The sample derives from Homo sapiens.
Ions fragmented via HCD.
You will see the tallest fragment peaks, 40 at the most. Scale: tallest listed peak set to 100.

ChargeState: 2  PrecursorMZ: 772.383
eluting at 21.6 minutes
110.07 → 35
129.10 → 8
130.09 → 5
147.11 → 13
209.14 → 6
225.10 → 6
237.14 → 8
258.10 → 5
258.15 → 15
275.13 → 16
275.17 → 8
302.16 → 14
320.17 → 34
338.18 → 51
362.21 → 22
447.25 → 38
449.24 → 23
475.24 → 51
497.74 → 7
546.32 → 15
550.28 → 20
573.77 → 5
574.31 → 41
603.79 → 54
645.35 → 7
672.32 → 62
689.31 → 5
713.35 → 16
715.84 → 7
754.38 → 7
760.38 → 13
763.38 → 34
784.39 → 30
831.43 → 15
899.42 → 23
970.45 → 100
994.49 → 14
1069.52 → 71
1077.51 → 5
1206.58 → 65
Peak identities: y(1) +K 147.11; y(2) +Q 275.17; y(3) +S 362.21; y(4) +S 449.24; y(5) +T 550.28; y(6) +Y 713.35; y(7) +A 784.39; y(9) +AD 970.45; y(10) +V 1069.52; y(11) +H 1206.58; y(11) 2+ 603.79; y(12) 2+ +H 672.32; y(13) 2+ +S 715.84; b(3) +LSH 338.18; b(4) +H 475.24; b(5) +V 574.31; b(6) +A 645.35; b(7) +D 760.38; b(9) +AY 994.49; b(9) 2+ 497.74; y(1)-H2O 129.10; y(1)-NH3 130.09; y(2)-NH3 258.15; b(3)-H2O 320.17; b(10)-H2O 1077.51; a(4) 447.25; a(5) 546.32; p-H2O 2+ 763.38; internal HV-CO 209.14; internal SH 225.10; internal HV 237.14; internal HH 275.13; immonium H 110.07
Candidates: {"LSHHVADAYTSSQK": 0.99}
PTMs: none; Elemental formula: C66H102N20O23; Backbone bonds with an ion: 13 of 13; Organism: Homo sapiens; Observed mass: 1542.751 Da; Stretches of unproven order: none